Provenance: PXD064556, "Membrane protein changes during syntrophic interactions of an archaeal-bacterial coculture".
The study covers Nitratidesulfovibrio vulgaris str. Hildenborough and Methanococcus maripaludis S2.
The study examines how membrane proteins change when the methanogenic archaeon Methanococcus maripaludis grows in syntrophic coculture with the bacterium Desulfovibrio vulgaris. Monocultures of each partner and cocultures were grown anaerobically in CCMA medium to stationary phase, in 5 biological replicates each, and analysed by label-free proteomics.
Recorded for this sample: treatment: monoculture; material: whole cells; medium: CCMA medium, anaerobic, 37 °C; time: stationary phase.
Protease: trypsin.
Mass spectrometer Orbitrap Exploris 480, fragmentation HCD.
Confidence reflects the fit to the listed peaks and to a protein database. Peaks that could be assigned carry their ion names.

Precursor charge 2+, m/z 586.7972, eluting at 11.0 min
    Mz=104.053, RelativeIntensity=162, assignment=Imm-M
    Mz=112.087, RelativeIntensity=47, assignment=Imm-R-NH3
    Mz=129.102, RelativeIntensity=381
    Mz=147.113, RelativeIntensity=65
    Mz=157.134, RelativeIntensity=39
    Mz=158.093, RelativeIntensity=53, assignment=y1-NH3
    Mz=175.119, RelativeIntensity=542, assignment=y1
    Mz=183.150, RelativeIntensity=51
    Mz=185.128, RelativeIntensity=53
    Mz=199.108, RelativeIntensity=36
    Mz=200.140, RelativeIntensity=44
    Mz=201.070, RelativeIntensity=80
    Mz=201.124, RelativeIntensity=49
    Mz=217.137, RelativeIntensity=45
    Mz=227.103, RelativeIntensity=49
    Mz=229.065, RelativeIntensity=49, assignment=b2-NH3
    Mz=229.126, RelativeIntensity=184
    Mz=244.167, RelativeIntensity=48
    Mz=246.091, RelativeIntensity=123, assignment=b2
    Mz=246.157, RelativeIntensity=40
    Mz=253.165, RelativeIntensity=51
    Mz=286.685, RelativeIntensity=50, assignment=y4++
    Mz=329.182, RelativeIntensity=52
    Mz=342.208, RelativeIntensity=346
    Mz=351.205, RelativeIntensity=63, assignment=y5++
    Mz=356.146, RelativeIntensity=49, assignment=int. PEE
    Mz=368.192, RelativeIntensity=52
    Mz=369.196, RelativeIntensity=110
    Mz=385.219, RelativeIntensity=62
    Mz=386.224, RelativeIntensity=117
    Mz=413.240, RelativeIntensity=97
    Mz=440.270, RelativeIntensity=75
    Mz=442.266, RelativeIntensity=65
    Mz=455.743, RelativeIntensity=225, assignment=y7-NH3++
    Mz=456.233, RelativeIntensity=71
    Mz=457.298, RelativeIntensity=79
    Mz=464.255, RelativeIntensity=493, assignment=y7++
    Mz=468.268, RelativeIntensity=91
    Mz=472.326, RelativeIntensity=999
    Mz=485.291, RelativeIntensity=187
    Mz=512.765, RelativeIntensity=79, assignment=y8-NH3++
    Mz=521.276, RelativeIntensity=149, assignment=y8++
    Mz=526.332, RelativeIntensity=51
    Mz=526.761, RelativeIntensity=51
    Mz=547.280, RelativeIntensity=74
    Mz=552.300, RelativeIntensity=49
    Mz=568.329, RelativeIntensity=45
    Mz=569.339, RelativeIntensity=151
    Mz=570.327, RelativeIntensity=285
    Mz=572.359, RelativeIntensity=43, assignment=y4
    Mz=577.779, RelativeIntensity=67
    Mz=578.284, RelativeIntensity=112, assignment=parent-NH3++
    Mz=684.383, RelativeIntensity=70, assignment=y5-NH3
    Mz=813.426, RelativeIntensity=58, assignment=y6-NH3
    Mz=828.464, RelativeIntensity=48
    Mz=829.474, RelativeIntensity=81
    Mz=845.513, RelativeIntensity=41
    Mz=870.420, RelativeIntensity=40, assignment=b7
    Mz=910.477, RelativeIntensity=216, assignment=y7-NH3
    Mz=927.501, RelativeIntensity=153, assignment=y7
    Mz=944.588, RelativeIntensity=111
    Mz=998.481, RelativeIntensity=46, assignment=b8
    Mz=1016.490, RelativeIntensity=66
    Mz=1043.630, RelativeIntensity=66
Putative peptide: MNPEEIRQR
Estimated probability: 0.99
Mods: none
Chemical formula: C47H81N17O16S
Calculated mass: 1171.5768 Da
Mass error: +2.6 ppm
Backbone bonds with an ion: 6 of 8
Protein match: DNA-binding protein MMP0157 (MMP0157, Q6M0W1)
Protein's organism: Methanococcus maripaludis